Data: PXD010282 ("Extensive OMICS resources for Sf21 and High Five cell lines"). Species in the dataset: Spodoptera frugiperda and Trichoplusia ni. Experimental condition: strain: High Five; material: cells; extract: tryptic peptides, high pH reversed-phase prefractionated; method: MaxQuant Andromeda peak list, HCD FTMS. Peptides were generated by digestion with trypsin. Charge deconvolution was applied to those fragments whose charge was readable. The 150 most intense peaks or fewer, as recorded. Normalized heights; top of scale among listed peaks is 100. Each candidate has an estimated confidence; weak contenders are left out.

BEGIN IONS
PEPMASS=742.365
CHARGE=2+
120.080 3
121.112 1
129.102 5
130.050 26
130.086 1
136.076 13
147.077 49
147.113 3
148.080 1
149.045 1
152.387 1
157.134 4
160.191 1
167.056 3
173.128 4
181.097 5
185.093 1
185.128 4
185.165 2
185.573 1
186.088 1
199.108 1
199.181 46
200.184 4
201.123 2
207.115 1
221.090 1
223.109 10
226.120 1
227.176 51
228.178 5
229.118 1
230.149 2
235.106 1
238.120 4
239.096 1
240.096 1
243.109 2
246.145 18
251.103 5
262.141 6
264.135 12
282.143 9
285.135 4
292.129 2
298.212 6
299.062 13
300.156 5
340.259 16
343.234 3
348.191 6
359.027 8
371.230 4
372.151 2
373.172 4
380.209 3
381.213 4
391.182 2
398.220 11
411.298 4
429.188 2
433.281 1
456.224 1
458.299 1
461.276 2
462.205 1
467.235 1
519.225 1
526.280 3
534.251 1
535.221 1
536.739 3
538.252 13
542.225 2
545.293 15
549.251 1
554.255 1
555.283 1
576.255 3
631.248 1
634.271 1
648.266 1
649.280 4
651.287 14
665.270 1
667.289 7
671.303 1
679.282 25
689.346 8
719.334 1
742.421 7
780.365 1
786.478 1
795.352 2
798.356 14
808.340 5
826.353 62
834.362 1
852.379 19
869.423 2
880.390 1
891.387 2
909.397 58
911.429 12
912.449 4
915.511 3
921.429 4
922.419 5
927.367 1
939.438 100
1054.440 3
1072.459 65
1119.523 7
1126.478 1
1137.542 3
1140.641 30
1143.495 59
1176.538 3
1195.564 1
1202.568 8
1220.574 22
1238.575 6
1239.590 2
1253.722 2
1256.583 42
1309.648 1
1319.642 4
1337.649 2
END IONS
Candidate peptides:
#1 SYYQHFLPTTVQ | near certain
Molecular formula: C70H98N16O20; Matched intensity: 41%; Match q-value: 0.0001; Residues the ladder does not order: S1-Y2, Y3-Q4, P8-T9
Peaks accounted for:
- 147.077: y1
- 246.145: y2
- 545.293: y5
- 251.103: b2
- 542.225: b4
- 679.282: b5
- 826.353: b6
- 939.438: b7
- 1137.542: b9
- 1238.575: b10
- 1337.649: b11
- 130.050: y1-17
- 229.118: y2-17
- 808.340: b6-18
- 921.429: b7-18
- 922.419: b7-17
- 1119.523: b9-18
- 1220.574: b10-18
- 1319.642: b11-18
- 223.109: a2
- 651.287: a5
- 798.356: a6
- 282.143: internal-PTT-18
- 300.156: internal-PTT
- 398.220: internal-HFL
- 429.188: internal-YQH
- 526.280: internal-QHFL
- 576.255: internal-YQHF
- 120.080: immonium F
- 136.076: immonium Y
- 148.080: y1 isotope